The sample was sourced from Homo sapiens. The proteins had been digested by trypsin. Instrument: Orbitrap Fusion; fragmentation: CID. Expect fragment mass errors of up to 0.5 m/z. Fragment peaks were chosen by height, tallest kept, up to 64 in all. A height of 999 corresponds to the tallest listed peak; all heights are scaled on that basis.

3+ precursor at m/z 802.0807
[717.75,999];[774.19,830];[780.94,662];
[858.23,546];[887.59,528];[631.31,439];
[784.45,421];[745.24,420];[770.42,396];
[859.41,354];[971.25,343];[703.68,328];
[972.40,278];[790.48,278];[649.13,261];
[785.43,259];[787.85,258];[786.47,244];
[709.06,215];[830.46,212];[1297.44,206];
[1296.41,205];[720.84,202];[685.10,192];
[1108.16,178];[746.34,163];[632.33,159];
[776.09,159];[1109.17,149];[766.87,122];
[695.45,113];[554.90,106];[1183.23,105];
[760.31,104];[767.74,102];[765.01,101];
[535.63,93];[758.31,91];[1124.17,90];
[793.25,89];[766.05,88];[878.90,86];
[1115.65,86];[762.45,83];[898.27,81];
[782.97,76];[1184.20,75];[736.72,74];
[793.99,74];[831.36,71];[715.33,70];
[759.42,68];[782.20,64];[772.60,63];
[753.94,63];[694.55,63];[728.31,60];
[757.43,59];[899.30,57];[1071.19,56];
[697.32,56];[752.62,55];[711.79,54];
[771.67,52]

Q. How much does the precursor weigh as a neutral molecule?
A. 2403.220 Da, i.e. (m/z − 1.00728) × 3.

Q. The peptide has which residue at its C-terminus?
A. R, arginine.

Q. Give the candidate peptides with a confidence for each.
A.
1) (+229.16)-YNYDLNGNLHLLNPSNSAR, 99%

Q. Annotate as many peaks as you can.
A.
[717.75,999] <b10^2>;[774.19,830] <b11^2>;[780.94,662] <?>;
[858.23,546] <y8>;[887.59,528] <b13^2>;[631.31,439] <y6>;
[784.45,421] <?>;[745.24,420] <y7>;[770.42,396] <?>;
[859.41,354] <y8 13C>;[971.25,343] <y9>;[703.68,328] <?>;
[972.40,278] <?>;[790.48,278] <?>;[649.13,261] <b9^2>;
[785.43,259] <?>;[787.85,258] <?>;[786.47,244] <?>;
[709.06,215] <?>;[830.46,212] <b12^2>;[1297.44,206] <b9 13C>;
[1296.41,205] <b9>;[720.84,202] <?>;[685.10,192] <?>;
[1108.16,178] <?>;[746.34,163] <y7 13C>;[632.33,159] <y6 13C>;
[776.09,159] <?>;[1109.17,149] <?>;[766.87,122] <?>;
[695.45,113] <?>;[554.90,106] <y10^2>;[1183.23,105] <b8>;
[760.31,104] <?>;[767.74,102] <?>;[765.01,101] <?>;
[535.63,93] <?>;[758.31,91] <?>;[1124.17,90] <?>;
[793.25,89] <?>;[766.05,88] <?>;[878.90,86] <?>;
[1115.65,86] <b18^2>;[762.45,83] <?>;[898.27,81] <b5>;
[782.97,76] <?>;[1184.20,75] <b8 13C>;[736.72,74] <?>;
[793.99,74] <?>;[831.36,71] <?>;[715.33,70] <?>;
[759.42,68] <?>;[782.20,64] <?>;[772.60,63] <?>;
[753.94,63] <y14^2>;[694.55,63] <?>;[728.31,60] <?>;
[757.43,59] <?>;[899.30,57] <b5 13C>;[1071.19,56] <?>;
[697.32,56] <?>;[752.62,55] <?>;[711.79,54] <?>;
[771.67,52] <?>

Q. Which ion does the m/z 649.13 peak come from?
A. The ion b9^2 accounts for m/z 649.13: the first 9 residues (YNYDLNGNL), charge 2+.

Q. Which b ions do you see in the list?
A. b5, b8, b9, b10, b11, b12, b13 and b18.